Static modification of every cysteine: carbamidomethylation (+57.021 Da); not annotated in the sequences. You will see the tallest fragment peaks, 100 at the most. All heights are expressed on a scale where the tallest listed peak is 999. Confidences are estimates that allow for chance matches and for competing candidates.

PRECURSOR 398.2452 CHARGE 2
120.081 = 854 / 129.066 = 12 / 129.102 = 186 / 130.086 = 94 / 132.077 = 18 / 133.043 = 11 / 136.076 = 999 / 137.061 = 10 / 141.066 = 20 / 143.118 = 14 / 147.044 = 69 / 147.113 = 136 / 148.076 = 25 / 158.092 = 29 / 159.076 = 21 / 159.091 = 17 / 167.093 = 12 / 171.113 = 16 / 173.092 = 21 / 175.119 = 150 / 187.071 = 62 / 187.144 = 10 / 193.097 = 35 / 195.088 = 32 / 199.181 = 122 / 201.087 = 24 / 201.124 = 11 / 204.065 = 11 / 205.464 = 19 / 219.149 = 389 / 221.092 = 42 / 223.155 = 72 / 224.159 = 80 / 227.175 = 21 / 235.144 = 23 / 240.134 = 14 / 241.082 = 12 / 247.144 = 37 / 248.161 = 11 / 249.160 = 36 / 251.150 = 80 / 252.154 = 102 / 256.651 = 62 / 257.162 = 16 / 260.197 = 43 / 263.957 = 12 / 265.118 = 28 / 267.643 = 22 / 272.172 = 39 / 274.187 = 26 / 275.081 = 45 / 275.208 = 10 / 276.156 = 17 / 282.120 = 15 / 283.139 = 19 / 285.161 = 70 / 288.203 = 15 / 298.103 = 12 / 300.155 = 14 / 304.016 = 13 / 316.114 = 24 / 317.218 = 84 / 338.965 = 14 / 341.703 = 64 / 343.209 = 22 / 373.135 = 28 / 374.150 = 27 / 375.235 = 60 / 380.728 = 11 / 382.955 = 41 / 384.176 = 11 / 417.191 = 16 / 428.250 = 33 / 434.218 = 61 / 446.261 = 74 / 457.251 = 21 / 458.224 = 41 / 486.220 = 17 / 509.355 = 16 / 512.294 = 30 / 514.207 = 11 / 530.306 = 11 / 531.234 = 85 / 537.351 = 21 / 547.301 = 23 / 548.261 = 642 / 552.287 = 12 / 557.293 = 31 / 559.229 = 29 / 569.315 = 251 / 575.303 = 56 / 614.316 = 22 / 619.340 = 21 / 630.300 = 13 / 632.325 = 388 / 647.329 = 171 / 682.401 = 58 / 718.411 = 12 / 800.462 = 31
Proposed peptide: LLGHSLR
Confidence: highly likely, 90%
Formula: C35H62N12O9
Theoretical neutral mass: 794.4763 Da
Matched intensity: 14%
Bond coverage: 6 of 6
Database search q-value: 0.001
Protein match: Bone morphogenetic protein 15 (BMP15, O95972)
Residues: 62-68
Organism: Homo sapiens
Precursor neutral mass: 794.476 Da
Residues the ladder does not order: none
Matched peaks: 175.119 y1, 288.203 y2, 375.235 y3, 512.294 y4, 256.651 y4 2+, 569.315 y5, 285.161 y5 2+, 682.401 y6, 341.703 y6 2+, 227.175 b2, 158.092 y1-NH3, 552.287 y5-NH3, 276.156 y5-H2O 2+, 199.181 a2

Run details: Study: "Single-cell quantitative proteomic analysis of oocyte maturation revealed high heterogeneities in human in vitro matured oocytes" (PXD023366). Organism(s): Homo sapiens. Recorded for this sample: material: oocyte (single cell); time: germinal vesicle stage; treatment: none (immature). Protease used: trypsin. The fragmentation method was HCD, and the measurements were made on Q Exactive HF.